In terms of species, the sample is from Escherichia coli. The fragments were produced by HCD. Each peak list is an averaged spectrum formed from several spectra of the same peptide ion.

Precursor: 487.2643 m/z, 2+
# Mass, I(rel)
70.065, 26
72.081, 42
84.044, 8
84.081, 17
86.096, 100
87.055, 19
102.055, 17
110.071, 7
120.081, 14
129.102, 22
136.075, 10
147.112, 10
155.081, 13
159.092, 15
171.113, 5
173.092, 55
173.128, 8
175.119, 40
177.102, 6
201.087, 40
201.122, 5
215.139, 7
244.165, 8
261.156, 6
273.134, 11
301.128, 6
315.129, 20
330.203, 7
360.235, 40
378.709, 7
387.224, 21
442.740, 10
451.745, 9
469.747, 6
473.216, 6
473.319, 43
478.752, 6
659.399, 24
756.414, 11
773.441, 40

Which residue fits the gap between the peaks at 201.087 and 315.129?
The distance between the peaks is 114.042, which fits the residue mass of asparagine (N), 114.043.

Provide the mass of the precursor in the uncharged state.
972.514 Da, which is the difference m/z − 1.00728 multiplied by 2.

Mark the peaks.
84.044 is immonium E-H2O, 84.081 is immonium K-NH3, 86.096 is immonium L/I, 87.055 is immonium N, 102.055 is immonium E, 159.092 is immonium W, 171.113 is int(LG), 173.092 is a2, 175.119 is y1, 201.087 is b2, 273.134 is int(NW-CO), 301.128 is int(NW), 315.129 is b3, 330.203 is y5²⁺, 360.235 is y3, 378.709 is y6-NH3²⁺, 387.224 is y6²⁺, 442.740 is y7-H2O²⁺, 451.745 is y7²⁺, 473.319 is y4, 478.752 is p-NH3²⁺, 659.399 is y5, 756.414 is y6-NH3, 773.441 is y6

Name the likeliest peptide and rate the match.
- AENWLGKR | almost certain, 99%

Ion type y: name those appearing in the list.
y1, y3, y4, y5, y6 and y7.

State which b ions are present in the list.
b2 and b3.